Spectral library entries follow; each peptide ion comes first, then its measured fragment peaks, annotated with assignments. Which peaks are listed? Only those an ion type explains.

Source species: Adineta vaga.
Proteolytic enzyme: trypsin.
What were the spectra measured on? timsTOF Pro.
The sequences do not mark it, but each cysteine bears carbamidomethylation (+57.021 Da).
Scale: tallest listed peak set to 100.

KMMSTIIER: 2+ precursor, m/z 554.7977
391.187|5.96 b(3)
417.247|7.73 y(3)
530.334|13.90 y(4)
546.286|10.38 p-NH3++
631.378|15.54 y(5)
700.407|3.55 y(6)-H2O
718.412|49.94 y(6)
849.449|100.00 y(7)
980.491|63.10 y(8)
1108.590|72.16 p
How sure: 99%

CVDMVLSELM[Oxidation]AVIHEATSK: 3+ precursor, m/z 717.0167
232.111|54.79 a(2)
260.110|16.67 b(2)
346.144|21.23 int. VDM
375.134|51.95 b(3)
506.173|27.08 b(4)
535.271|15.49 y(5)
605.243|19.68 b(5)
654.326|21.72 y(6)-H2O
672.330|83.06 y(6)
785.414|98.14 y(7)
787.351|12.87 b(7)-H2O
822.442|49.27 y(15)++
884.477|41.72 y(8)
1102.558|100.00 y(10)
1215.646|13.78 y(11)
1216.642|17.48 y(11) isotope
1431.707|83.50 y(13)
1544.803|99.85 y(14)
1871.926|24.45 y(17)-H2O
1889.932|74.37 y(17)
1989.014|17.16 y(18)
How sure: 99%